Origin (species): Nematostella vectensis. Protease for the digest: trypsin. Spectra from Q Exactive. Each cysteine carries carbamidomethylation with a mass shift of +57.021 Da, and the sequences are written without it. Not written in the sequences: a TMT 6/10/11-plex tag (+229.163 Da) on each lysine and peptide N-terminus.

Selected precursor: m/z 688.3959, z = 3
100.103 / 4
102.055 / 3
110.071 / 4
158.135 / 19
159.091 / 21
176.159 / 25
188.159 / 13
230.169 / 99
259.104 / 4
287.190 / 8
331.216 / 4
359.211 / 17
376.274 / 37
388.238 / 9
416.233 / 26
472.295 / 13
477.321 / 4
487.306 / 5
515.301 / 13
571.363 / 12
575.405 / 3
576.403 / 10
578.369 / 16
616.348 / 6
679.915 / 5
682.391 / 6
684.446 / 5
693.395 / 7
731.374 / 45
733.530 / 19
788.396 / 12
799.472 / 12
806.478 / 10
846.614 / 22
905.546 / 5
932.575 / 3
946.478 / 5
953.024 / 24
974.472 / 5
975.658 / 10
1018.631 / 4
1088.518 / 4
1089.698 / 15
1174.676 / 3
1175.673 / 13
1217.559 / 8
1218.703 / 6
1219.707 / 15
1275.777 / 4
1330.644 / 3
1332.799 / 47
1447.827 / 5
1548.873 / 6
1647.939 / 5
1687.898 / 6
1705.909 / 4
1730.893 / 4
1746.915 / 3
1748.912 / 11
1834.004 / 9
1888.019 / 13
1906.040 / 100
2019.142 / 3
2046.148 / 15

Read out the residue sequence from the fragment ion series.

From precursor m/z 688.3959 and charge 3+, the neutral mass comes to 2062.166 Da.

y-ion ladder, read starting at the C-terminus, from H2O plus a proton (19.018):
y1 376.274: +357.256 = K(+229.16)
y2 733.530: +357.256 = K(+229.16)
y3 846.614: +113.084 = L/I
y4 975.658: +129.044 = E
y5 1089.698: +114.040 = N
y6 1275.777: +186.079 = W
y7 1332.799: +57.022 = G
y8 1447.827: +115.028 = D
y9 1548.873: +101.046 = T
y10 1647.939: +99.066 = V
Between the last y ion and the whole peptide (MH+): 415.23 = possibly W, or A + D, or E + G, after taking off the terminal +229.16 (order not shown)

Start at 1.007 (a proton) and follow the b series from the N-terminus:
b1 287.190: +286.183 = G with the terminal +229.16
b2 416.233: +129.043 = E
b3 515.301: +99.068 = V
b4 616.348: +101.047 = T
b5 731.374: +115.026 = D
b6 788.396: +57.022 = G
b7 974.472: +186.076 = W
b8 1088.518: +114.046 = N
b9 1217.559: +129.041 = E
b10 1330.644: +113.085 = L/I
b11 1687.898: +357.254 = K(+229.16)
What remains between the final b ion and the whole peptide (MH+, less water)? 357.26 = K(+229.16)

The matching sequence is GEVTDGWNEIKK, which has a calculated mass of 2062.167 Da. The masses do not tell L from I, so that choice is not read from the ladders.

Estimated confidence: near certain
Matched peaks: 230.17 is cleaved tag, 1332.80 is y7, 731.37 is b5, 376.27 is y1, 416.23 is b2, 846.61 is y3, 159.09 is immonium W, 733.53 is y2, 1089.70 is y5, 515.30 is b3, 788.40 is b6, 975.66 is y4, 388.24 is a2, 1217.56 is b9, 287.19 is b1, 616.35 is b4, 1548.87 is y9, 682.39 is precursor-H2O(3+), 1687.90 is b11, 1647.94 is y10, 946.48 is a7, 974.47 is b7, 1447.83 is y8, 487.31 is a3, 1275.78 is y6, 1088.52 is b8, 102.06 is immonium E, 1330.64 is b10